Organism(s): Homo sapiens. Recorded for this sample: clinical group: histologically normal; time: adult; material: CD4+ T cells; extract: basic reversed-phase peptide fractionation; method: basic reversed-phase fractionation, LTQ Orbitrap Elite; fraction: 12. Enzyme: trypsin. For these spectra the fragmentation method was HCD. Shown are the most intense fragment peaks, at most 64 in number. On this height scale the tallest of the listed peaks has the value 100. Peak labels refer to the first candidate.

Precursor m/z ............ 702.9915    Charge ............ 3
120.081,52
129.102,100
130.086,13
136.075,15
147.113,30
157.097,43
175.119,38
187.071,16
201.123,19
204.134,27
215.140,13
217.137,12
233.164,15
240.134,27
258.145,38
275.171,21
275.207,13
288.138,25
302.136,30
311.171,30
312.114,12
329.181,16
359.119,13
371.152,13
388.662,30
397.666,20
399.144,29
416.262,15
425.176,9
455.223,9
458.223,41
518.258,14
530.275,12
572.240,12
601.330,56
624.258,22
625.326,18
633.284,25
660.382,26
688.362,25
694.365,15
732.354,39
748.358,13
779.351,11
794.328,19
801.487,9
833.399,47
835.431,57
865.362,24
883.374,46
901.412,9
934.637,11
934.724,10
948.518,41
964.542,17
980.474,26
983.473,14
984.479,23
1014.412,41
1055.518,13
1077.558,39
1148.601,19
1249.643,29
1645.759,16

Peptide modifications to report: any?
The answer is yes: carbamylation on the N-terminus.

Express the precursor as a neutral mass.
Taking the proton mass 1.00728 off the m/z and then multiplying by 3 gives 2105.953 Da.

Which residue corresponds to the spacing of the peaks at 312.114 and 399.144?
A difference of 87.030 is observed; it matches serine (S), residue mass 87.032.

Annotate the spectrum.
147.113 [y1+ +K], 204.134 [y2+ +G], 275.171 [y3+ +A], 518.258 [y5+ +NE], 633.284 [y6+ +D], 732.354 [y7+ +V], 833.399 [y8+ +T], 980.474 [y9+ +F], 312.114 [b2+ +(carb)-MH], 399.144 [b3+ +S], 624.258 [b5+ +PQ], 883.374 [b8+ +TSA], 1014.412 [b9+ +M], 129.102 [y1-H2O+], 130.086 [y1-NH3+], 258.145 [y3-NH3+], 794.328 [b7-H2O+], 397.666 [b7-H2O++], 865.362 [b8-H2O+], 371.152 [a3+], 359.119 [int DNE], 120.081 [F immonium]

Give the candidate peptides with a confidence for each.
1. (carb)-MHSPQTSAMLFTVDNEAGK, probability 0.99

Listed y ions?
y1, y2, y3, y5, y6, y7, y8 and y9.